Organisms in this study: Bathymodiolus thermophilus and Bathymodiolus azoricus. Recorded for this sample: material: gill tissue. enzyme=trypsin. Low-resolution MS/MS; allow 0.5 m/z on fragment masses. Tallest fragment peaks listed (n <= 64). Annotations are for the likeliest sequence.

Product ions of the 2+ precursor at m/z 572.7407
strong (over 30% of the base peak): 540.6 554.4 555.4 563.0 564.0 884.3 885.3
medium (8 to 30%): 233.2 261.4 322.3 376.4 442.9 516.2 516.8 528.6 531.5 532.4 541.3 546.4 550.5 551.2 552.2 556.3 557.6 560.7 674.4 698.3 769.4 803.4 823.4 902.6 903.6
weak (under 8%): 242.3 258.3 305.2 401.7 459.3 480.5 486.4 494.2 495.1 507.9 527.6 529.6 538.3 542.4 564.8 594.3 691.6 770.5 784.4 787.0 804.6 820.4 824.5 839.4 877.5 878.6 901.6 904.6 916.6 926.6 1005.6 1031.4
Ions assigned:
  322.3 y2
  551.2 y4
  698.3 y5
  769.4 y6
  884.3 y7
  442.9 y7 2+
  1031.4 y8
  516.2 y8 2+
  261.4 b2
  594.3 b5
  823.4 b7
  305.2 y2-NH3
  233.2 a2
  376.4 b3 or y6-H2O 2+
  564.0 precursor-H2O 2+
  770.5 y6 M+1
  824.5 b7 M+1
  885.3 y7 M+1
Putative IDs: {"IFDAM[Oxidation]NDM[Oxidation]R": "99%"}
Modifications: oxidation on M5 and oxidation on M8 | Precursor mass error: -1.8 ppm | Intensity explained: 48% | Order not fixed by the main ion series: N6-D7, M8-R9